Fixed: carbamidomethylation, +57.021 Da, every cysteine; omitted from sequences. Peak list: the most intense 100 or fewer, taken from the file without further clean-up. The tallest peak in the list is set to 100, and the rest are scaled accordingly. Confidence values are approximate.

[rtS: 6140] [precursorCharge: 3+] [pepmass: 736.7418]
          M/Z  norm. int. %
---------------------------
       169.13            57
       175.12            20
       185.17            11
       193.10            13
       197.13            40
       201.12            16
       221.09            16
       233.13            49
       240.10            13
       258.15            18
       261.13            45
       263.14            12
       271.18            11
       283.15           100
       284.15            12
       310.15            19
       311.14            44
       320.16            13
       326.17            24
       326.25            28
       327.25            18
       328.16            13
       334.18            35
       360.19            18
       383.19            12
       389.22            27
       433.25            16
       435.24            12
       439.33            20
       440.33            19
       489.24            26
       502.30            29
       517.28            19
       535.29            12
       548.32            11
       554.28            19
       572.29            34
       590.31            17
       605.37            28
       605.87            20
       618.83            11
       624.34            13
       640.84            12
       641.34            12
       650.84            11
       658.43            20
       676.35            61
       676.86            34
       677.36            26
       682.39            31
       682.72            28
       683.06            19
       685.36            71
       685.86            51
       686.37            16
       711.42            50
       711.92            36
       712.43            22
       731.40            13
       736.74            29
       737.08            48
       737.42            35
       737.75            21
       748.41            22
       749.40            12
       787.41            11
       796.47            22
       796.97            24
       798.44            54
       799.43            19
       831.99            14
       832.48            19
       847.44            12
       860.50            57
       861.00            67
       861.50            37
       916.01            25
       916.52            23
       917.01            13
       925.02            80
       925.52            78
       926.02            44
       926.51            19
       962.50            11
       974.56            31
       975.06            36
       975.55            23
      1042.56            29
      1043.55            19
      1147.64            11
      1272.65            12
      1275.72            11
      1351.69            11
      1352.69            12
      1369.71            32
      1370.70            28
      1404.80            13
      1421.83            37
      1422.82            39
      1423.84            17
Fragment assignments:
a2: 233.13
y2-17: 258.15
b2: 261.13
PVE internal: 326.17
b3: 360.19
PVEG internal: 383.19
y3: 389.22
b4: 489.24
y4: 502.30
y10^2+: 605.37
y10^2+ M+1: 605.87
y19^3+: 682.39
y19^3+ M+1: 682.72
y19^3+ M+2: 683.06
y12^2+: 711.42
y12^2+ M+1: 711.92
y6: 712.43
prec^3+: 736.74
prec^3+ M+1: 737.08
prec^3+ M+2: 737.42
prec^3+ M+3: 737.75
b8: 787.41
y14^2+: 796.47
y14^2+ M+1: 796.97
y15^2+: 831.99
y16^2+: 860.50
y16^2+ M+1: 861.00
y16^2+ M+2: 861.50
y17-18^2+: 916.01
y17-18^2+ M+1: 916.52
y17-18^2+ M+2: 917.01
y17^2+: 925.02
y17^2+ M+1: 925.52
y17^2+ M+2: 926.02
y18^2+: 974.56
y18^2+ M+1: 975.06
y12-17: 1404.80
y12: 1421.83
y12 M+1: 1422.82
y12 M+2: 1423.84
Best candidate: YPVEGAGLPDIDRLPILNQK 0.99
Mods: none | Calculated monoisotopic mass: 2207.1950 Da | Bonds covered: 11 of 19 | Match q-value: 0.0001 | Residues whose order the peaks leave open: G7-L8, P9-D10, I11-L14, P15-I16, N18-K20

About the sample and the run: The study's record names Ixodes scapularis and Oryctolagus cuniculus. Experimental condition: extract: urea protein extract, trypsin digest. Digestion enzyme: trypsin. The instrument was Q Exactive HF.